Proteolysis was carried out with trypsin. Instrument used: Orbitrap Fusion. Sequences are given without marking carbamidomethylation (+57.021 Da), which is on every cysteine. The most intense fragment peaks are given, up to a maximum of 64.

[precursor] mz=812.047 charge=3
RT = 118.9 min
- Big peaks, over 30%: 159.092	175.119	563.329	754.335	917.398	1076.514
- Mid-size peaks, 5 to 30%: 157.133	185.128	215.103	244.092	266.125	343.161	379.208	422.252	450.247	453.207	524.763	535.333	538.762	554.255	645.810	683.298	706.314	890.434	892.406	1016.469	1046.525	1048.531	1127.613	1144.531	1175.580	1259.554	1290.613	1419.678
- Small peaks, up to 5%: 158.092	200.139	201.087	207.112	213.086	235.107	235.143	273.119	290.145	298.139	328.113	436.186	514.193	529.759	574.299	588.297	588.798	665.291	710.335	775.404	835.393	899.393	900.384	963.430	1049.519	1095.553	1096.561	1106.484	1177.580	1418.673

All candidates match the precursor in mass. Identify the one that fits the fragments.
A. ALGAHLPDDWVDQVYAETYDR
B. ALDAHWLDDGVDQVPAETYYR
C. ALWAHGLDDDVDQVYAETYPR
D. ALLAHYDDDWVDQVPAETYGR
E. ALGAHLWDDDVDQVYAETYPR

Candidate A. Matched b and y ions: 22 for A, 2 for B, 2 for C, 2 for D and 4 for E.

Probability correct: 99%
Fragment assignments: 917.398 y7 | 754.335 y6 | 1076.514 b10 | 159.092 immonium W | 563.329 b6 | 175.119 y1 | 890.434 b9 | 554.255 y4 | 244.092 DQ internal | 1016.469 y8 | 1259.554 y10 | 683.298 y5 | 450.247 b5 | 1175.580 b11 | 538.762 b10++ | 1290.613 b12 | 535.333 a6 | 343.161 VDQ internal | 157.133 a2 | 1144.531 y9 | 453.207 y3 | 185.128 b2 | 379.208 LGAH internal | 645.810 b12++ | 266.125 GAH internal | 1419.678 b13 isotope | 215.103 VD internal | 422.252 a5 | 1418.673 b13 | 235.107 YA internal | 665.291 y5-H2O | 207.112 YA-CO internal | 273.119 y2-NH3 | 290.145 y2 | 588.798 b11++ isotope | 328.113 PDD internal | 775.404 b8 | 201.087 AE internal | 588.297 b11++ | 529.759 b10-H2O++ | 213.086 PD internal | 899.393 y7-H2O | 514.193 PDDW internal | 436.186 y3-NH3 | 158.092 y1-NH3